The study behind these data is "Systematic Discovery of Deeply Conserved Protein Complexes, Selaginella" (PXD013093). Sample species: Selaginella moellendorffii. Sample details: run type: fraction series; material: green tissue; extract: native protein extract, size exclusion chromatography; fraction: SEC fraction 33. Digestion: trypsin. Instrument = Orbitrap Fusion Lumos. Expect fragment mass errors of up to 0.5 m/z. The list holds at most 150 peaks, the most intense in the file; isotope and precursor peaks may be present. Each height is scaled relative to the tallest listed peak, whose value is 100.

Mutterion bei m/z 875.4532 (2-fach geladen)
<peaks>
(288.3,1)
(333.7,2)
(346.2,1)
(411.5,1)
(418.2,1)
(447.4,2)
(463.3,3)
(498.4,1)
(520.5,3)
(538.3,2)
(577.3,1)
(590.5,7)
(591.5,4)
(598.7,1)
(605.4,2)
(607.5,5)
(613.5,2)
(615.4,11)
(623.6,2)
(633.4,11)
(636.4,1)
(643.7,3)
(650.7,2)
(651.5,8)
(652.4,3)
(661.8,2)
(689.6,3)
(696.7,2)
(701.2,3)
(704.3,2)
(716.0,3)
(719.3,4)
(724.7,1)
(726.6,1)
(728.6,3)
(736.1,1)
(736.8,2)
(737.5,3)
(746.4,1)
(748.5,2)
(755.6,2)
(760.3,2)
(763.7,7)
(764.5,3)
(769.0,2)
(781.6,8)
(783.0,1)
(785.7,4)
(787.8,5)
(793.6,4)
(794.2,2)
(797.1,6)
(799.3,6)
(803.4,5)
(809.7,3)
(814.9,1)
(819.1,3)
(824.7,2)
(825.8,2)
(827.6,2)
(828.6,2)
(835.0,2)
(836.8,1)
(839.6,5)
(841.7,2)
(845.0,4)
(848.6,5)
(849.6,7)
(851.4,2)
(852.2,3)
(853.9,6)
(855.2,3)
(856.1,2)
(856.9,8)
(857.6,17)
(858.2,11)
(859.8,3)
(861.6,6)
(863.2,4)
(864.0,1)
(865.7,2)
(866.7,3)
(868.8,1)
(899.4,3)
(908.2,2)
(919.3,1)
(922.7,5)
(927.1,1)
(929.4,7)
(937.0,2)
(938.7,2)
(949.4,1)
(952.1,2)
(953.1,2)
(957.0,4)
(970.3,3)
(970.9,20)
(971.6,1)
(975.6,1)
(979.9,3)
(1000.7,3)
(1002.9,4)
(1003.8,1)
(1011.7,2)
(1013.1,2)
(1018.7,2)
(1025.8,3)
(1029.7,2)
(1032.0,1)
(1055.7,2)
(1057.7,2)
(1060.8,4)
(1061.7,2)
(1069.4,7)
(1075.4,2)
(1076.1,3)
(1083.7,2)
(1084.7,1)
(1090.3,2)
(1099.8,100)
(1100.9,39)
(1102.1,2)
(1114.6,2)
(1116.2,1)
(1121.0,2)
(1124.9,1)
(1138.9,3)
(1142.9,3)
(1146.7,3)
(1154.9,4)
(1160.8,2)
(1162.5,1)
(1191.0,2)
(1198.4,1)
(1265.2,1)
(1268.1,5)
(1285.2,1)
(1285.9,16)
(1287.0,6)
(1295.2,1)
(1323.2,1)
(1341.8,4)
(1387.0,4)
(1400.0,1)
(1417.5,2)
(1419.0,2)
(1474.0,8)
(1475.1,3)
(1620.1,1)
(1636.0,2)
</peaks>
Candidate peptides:
- YLSTWPEALVAWWK (99%)
Modified residues: none
Matched intensity: 36%
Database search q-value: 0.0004
Explained peaks: y9 at 1099.8 | y9 13C at 1100.9 | y10 at 1285.9 | b5-H2O at 633.4 | b5 at 651.5 | y12 at 1474.0 | y4 at 590.5 | a7 at 849.6 | y10 13C at 1287.0 | y11 at 1387.0 | y5 at 689.6 | b5 13C at 652.4 | y12^2 at 737.5 | y12 13C at 1475.1 | b4-H2O at 447.4 | b9 at 1061.7